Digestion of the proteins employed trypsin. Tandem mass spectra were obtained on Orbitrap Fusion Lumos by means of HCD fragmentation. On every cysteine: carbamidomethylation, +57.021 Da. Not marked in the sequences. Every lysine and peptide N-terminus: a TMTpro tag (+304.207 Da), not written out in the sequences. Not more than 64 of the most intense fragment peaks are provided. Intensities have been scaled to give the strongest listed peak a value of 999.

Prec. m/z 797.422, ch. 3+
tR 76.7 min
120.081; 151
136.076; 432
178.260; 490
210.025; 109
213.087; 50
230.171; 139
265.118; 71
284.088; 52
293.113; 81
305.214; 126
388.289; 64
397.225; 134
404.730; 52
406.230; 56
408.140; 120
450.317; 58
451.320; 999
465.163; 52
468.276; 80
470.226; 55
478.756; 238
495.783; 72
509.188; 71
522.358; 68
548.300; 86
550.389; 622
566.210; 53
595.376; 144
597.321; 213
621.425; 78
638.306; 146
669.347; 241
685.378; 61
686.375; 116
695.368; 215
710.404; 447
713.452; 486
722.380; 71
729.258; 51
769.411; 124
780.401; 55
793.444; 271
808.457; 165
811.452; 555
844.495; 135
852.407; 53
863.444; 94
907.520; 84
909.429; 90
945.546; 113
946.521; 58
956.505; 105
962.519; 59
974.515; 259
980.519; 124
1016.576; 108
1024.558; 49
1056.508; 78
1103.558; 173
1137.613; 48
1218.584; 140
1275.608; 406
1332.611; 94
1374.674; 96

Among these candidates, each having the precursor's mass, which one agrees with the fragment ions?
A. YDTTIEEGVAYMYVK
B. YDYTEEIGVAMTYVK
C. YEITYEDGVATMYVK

Choose C, YEITYEDGVATMYVK.

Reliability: 0.99
Interpreted peaks: 136.076: imm. Y | 265.118: int(TY) | 293.113: int(YE) | 305.214: intact tag | 408.140: int(YED) | 451.320: y1 | 465.163: int(YEDG) | 468.276: b1 | 509.188: int(TYED) | 550.389: y2 | 597.321: b2 | 710.404: b3 | 713.452: y3 | 793.444: b4-H2O | 811.452: b4 | 844.495: y4 | 945.546: y5 | 946.521: a5 | 956.505: b5-H2O | 974.515: b5 | 1016.576: y6 | 1103.558: b6 | 1218.584: b7 | 1275.608: b8 | 1374.674: b9